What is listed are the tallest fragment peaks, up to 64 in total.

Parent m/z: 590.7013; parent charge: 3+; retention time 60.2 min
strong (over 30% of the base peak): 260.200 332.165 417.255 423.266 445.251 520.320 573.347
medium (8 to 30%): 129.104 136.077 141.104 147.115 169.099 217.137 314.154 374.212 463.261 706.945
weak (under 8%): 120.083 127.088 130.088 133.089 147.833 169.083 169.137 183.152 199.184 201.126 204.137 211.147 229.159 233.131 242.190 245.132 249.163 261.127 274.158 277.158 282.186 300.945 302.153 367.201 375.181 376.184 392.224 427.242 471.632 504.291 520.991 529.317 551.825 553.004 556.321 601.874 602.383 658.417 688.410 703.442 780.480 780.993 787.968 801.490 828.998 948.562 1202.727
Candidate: LPFPLTVVRPGLLYGK, probability 90%
Modifications: none
Calculated mass: 1769.0604 Da
Precursor error: +12.2 ppm
Intensity explained: 16%
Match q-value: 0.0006
Labelled peaks:
* 120.083 = immonium F
* 129.104 = y1-H2O
* 130.088 = y1-NH3
* 136.077 = immonium Y
* 147.115 = y1
* 183.152 = a2
* 204.137 = y2
* 211.147 = b2
* 367.201 = y3
* 463.261 = y4-NH3
* 471.632 = y13+++
* 553.004 = y15+++
* 601.874 = y11++
* 658.417 = y12++
* 706.945 = y13++
* 780.480 = y14++
* 828.998 = y15++
* 1202.727 = y11

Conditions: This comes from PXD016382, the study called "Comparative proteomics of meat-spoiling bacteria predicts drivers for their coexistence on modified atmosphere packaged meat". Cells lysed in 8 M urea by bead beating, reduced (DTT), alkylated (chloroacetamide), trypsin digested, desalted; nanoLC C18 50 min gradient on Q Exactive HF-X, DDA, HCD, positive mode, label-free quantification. Sample conditions: material: bacterial cells; medium: meat simulation medium; time: exponential growth phase. The proteins were cleaved with trypsin. Tandem mass spectra were obtained on Q Exactive HF-X by means of HCD fragmentation.